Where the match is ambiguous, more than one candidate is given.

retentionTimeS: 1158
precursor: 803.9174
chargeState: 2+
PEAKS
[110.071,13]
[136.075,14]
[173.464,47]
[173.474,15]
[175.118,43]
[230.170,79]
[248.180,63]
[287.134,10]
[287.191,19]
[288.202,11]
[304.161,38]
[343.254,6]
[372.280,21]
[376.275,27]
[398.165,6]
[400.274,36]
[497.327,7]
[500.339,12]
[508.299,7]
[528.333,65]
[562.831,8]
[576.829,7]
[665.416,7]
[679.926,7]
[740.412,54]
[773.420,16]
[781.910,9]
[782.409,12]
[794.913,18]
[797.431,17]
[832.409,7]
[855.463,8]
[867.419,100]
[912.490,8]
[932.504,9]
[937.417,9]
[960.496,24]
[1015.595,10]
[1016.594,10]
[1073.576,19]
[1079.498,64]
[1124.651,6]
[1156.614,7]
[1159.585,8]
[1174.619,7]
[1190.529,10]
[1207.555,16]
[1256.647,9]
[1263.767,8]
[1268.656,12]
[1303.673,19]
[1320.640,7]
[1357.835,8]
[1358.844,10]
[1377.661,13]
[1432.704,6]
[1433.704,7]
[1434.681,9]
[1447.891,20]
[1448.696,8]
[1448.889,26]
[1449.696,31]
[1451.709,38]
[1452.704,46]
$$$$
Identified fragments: 175.118 is y1 +R | 304.161 is y2 +E | 867.419 is y7 | 1079.498 is y9 +PD | 1207.555 is y10 +Q | 1320.640 is y11 +I | 287.191 is b1 +[TMT6plex]-G | 400.274 is b2 +I | 528.333 is b3 +Q | 740.412 is b5 +PD | 797.431 is b6 +G | 960.496 is b7 +Y | 1073.576 is b8 +L | 1174.619 is b9 +T | 1303.673 is b10 +E | 1432.704 is b11 +E | 287.134 is y2-NH3 | 1190.529 is y10-NH3 | 1156.614 is b9-H2O | 372.280 is a2 | 500.339 is a3 | 932.504 is a7 | 794.913 is precursor-H2O^2 | 398.165 is QPDG internal | 136.075 is imm. Y | 230.170 is tag ion | 1433.704 is b11+i
Proposed peptide: [TMT6plex]-GIQPDGYLTEER (firm)
Calculated monoisotopic mass: 1605.8201 Da
Error: +0.1 ppm
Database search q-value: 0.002
Protein: Tubulin alpha chain (CTHT_0015250, G0S1Y1)
Location: 29-40
Neutral mass: 1605.820 Da
Order not shown by the fragments: P4-D5

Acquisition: This one is from Thermochaetoides thermophila. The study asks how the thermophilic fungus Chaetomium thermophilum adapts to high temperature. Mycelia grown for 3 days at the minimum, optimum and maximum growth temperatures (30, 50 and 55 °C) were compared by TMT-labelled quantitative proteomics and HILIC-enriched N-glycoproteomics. The sample: strain: CGMCC 3.17990; material: mycelium; medium: CCM medium; time: 3 days growth; temperature: 30, 50 and 55 °C mixed in one TMT set; fraction: 5. Protein digestion was performed with trypsin. Run on Q Exactive Plus, fragmented with HCD.